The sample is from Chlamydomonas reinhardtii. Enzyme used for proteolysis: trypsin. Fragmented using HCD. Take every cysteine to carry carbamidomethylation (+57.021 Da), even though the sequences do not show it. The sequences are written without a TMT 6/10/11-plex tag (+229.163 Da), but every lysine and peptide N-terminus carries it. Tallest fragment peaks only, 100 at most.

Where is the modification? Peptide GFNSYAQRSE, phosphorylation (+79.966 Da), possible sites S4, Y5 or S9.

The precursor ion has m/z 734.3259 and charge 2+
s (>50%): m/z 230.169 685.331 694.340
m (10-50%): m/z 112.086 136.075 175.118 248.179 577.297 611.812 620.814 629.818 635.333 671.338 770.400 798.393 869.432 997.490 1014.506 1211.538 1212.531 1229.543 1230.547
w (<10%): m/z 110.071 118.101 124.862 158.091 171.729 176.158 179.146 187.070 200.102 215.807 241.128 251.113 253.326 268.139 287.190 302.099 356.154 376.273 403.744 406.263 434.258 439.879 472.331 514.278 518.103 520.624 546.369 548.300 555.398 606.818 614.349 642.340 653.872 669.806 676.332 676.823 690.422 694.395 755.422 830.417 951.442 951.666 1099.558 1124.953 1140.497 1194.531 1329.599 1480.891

GFNSYAQRS(+79.97)E, modified at S9. The signal assigned to b8(2+) at 577.297, b5 at 798.393 and b6 at 869.432 is compatible with S9 and not with Y5. The site that agrees with b4 at 635.333, b5 at 798.393 and b6 at 869.432 is S9 and not S4.

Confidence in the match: very high, 99%
Ion assignments:
| m/z | ion |
|---|---|
| 112.09 | imm R-17 |
| 136.08 | imm Y |
| 230.17 | intact tag |
| 287.19 | b1 |
| 406.26 | a2 |
| 434.26 | b2 |
| 548.30 | b3 |
| 577.30 | b8(2+) |
| 611.81 | b9-98(2+) |
| 635.33 | b4 |
| 685.33 | prec-98(2+) |
| 770.40 | a5 |
| 798.39 | b5 |
| 869.43 | b6 |
| 997.49 | b7 |